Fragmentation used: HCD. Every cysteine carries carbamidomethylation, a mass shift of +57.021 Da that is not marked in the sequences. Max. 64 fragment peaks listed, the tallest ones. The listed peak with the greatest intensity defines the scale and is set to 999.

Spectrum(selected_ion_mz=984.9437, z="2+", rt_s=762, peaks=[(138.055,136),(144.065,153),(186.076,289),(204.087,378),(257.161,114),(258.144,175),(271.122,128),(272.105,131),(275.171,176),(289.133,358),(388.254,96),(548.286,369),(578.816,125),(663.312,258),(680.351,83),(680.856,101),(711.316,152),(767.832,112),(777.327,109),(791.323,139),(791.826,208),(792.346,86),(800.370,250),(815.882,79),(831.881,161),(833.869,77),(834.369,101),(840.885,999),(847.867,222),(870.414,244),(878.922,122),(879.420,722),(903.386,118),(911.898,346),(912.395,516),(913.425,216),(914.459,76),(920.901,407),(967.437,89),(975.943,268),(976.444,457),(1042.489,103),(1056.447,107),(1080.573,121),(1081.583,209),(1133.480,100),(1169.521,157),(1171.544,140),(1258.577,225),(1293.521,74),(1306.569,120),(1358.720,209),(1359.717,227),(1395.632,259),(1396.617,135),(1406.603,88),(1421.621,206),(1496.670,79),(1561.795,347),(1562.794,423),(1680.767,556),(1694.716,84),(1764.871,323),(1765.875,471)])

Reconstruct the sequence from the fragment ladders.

The precursor appears at m/z 984.9437 with charge 2+; its neutral mass is 1967.873 Da.

Starting from water plus a proton (19.018), the y series reads from the C-terminus:
y2 275.171: +256.153 = a gap that fits K + Q (order open)
y3 388.254: +113.083 = L/I
y4 548.286: +160.032 = C(+57.02)
y5 663.312: +115.026 = D
y6 800.370: +137.058 = H
y8 1042.489: +242.119 = a gap that fits E + L/I, or K + N, or N + Q (order open)
y9 1171.544: +129.055 = E
y10 1258.577: +87.033 = S
y11 1395.632: +137.055 = H
y12 1496.670: +101.038 = T
y14 1680.767: +184.097 = a gap that fits P + S (order open)
What remains between the final y ion and the whole peptide (MH+)? 288.11 = a gap that fits C(+57.02) + K (order open)

From a start of one proton (1.007), the b ions read from the N-terminal end:
b2 289.133: +288.126 = a gap that fits C(+57.02) + K (order open)
b(n) 711.316: +422.183 = an open gap
b(n) 1056.447: +345.131 = an open gap
b(n) 1169.521: +113.074 = L/I
b(n) 1306.569: +137.048 = H
b(n) 1694.716: +388.147 = an open gap
MH+ less water exceeds the last b ion by 256.15, corresponding to a gap that fits K + Q (order open)

b 1056.447 plus y 1042.489 differs from the neutral mass plus two protons by 129.05 = E

From these steps alone: <gap 288.126><gap 184.097>THSEELHDCL<gap 256.153>. L is written for L/I.

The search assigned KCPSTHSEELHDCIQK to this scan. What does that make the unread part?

Gap 288.126 -> KC(+57.02) (288.126)
Gap 184.097 -> PS (184.085)
Gap 256.153 -> QK (256.154)
Total: 1967.883 Da calculated, 1967.873 Da from the precursor.

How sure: probable
Fragment matches: 257.161 y2-H2O; 258.144 y2-NH3; 271.122 b2-H2O; 272.105 b2-NH3; 275.171 y2; 289.133 b2; 388.254 y3; 548.286 y4; 663.312 y5; 711.316 b6; 791.323 b13++; 791.826 b13++ 13C; 792.346 y13++; 800.370 y6; 831.881 y14-H2O++; 840.885 y14++; 847.867 b14++; 903.386 b15-NH3++; 911.898 b15++; 912.395 y15-NH3++; 920.901 y15++; 975.943 p-H2O++; 976.444 p-NH3++; 1042.489 y8; 1056.447 b9; 1169.521 b10; 1171.544 y9; 1258.577 y10; 1306.569 b11; 1395.632 y11; 1421.621 b12; 1496.670 y12; 1680.767 y14; 1694.716 b14